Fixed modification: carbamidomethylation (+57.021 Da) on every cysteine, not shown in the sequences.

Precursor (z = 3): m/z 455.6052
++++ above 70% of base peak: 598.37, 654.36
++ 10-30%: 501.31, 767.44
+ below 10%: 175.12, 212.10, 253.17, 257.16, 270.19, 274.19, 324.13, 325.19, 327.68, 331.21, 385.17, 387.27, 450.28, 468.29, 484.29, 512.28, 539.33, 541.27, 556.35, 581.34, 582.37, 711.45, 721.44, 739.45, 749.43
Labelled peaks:
175.12,y1+ +R
274.19,y2+ +V
387.27,y3+ +L
501.31,y4+ +N
598.37,y5+ +P
711.45,y6+ +L
270.19,b2+ +IR
468.29,b4+ +PT
539.33,b5+ +A
654.36,b6+ +D
327.68,b6++
767.44,b7+ +L
257.16,y2-NH3+
484.29,y4-NH3+
581.34,y5-NH3+
253.17,b2-NH3+
450.28,b4-H2O+
749.43,b7-H2O+
739.45,a7+
212.10,int PN
325.19,int LPN
385.17,int PTAD
Sequences that fit:
#1 IRPTADLPNLVR	99%
Elemental formula: C60H105N19O17
Calculated monoisotopic mass: 1363.7936 Da
Error: +0.1 ppm
Explained intensity: 95%

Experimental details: Species listed for the study: Spodoptera frugiperda and Trichoplusia ni. Recorded for this sample: strain: High Five; material: cells; extract: tryptic peptides, high pH reversed-phase prefractionated; method: MaxQuant Andromeda peak list, HCD FTMS. Digestion enzyme: trypsin. Processing: isotope clusters collapsed and converted to charge 1; other peaks left as measured.